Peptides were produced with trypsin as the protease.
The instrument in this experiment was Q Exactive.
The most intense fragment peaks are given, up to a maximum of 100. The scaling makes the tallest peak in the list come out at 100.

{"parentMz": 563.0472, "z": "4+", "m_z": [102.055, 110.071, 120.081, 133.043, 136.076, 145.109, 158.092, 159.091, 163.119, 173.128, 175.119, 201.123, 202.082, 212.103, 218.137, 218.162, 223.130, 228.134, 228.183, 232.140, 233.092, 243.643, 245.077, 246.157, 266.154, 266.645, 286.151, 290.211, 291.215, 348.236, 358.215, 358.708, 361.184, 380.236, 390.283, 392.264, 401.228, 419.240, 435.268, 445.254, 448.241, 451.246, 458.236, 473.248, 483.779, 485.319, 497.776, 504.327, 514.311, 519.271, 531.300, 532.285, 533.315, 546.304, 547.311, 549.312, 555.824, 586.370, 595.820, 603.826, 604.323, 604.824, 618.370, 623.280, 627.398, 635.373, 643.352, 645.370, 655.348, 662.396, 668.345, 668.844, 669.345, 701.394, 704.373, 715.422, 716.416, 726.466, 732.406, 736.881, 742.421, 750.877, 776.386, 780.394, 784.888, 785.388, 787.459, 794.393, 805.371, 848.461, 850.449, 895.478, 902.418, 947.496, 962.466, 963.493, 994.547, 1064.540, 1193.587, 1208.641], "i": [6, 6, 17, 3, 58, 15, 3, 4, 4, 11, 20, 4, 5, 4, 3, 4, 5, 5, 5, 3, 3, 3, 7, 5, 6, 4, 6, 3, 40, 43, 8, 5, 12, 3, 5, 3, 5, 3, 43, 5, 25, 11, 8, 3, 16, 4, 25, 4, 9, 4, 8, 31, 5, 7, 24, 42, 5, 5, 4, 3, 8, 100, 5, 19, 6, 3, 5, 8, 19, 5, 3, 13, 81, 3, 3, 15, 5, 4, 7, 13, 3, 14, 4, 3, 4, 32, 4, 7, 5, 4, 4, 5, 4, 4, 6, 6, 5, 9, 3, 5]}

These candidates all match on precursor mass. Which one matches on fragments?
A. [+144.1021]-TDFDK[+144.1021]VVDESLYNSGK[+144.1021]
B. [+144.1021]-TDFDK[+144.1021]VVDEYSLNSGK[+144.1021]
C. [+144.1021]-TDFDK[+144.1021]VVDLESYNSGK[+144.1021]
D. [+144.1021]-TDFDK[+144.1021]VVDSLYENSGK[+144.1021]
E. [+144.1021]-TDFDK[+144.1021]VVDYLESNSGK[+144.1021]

Candidate B: [+144.1021]-TDFDK[+144.1021]VVDEYSLNSGK[+144.1021].

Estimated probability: 99%
Assigned peaks: 102.06 immonium E, 120.08 immonium F, 136.08 immonium Y, 145.11 intact tag, 173.13 int. SL-CO, 201.12 int. SL, 202.08 int. NS, 218.14 y3++, 218.16 a1, 228.13 int. LN, 245.08 int. DE, 246.16 b1, 266.15 y4-H2O++, 266.65 y4-NH3++, 291.22 y1, 348.24 y2, 361.18 b2, 435.27 y3, 448.24 b5++, 497.78 b6++, 531.30 y4-H2O, 532.29 y4-NH3, 547.31 b7++, 549.31 y4, 586.37 int. DK[+144.1021]VV, 595.82 b8-H2O++, 604.82 b8++, 623.28 b4, 645.37 y5-NH3, 662.40 y5, 668.84 y11-H2O++, 669.35 b9++, 732.41 y6-NH3, 750.88 b10++, 785.39 b11-H2O++, 794.39 b11++, 895.48 b5, 994.55 b6, 1208.64 b8